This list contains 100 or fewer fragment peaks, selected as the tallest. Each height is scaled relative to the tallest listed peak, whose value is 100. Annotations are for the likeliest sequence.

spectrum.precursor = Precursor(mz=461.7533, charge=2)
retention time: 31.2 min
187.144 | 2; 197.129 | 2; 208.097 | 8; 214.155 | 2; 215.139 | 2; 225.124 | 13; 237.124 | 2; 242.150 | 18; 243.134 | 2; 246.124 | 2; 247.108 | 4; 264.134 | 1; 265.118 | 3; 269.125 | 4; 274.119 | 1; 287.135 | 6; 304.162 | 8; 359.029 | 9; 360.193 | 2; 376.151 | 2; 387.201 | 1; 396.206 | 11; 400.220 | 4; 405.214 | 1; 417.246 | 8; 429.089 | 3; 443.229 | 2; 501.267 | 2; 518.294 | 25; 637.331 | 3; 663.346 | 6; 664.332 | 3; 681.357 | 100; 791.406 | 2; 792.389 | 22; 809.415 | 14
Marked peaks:
int TI-CO 187.144
int TI-H2O 197.129
a2+ 214.155
int TI 215.139
b2-NH3+ 225.124
int YT-CO 237.124
b2+ 242.150
int IE 243.134
int YT-H2O 247.108
int YT 265.118
y2-NH3+ 287.135
y2+ 304.162
b3-H2O+ 387.201
y6-H2O++ 396.206
y3-NH3+ 400.220
b3+ 405.214
y3+ 417.246
y4-NH3+ 501.267
y4+ 518.294
y5-H2O+ 663.346
y5-NH3+ 664.332
y5+ 681.357
y6-H2O+ 791.406
y6-NH3+ 792.389
y6+ 809.415
Leading candidate: LQYTIER
Certainty: 99%
Chemical formula: C41H67N11O13 | Calculated mass: 921.4920 Da | Error: +0.1 ppm | Intensity explained: 88% | Bonds covered: 5 of 6 | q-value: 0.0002 | Protein match: Zinc metalloprotease (CT0124, Q8KG44) | Protein's organism: Chlorobaculum tepidum | Order not fixed by the main ion series: E6-R7

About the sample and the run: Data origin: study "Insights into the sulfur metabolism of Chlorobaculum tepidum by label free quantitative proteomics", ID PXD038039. The sample derives from Chlorobaculum tepidum TLS. For digestion, trypsin was used. Fragmentation by HCD.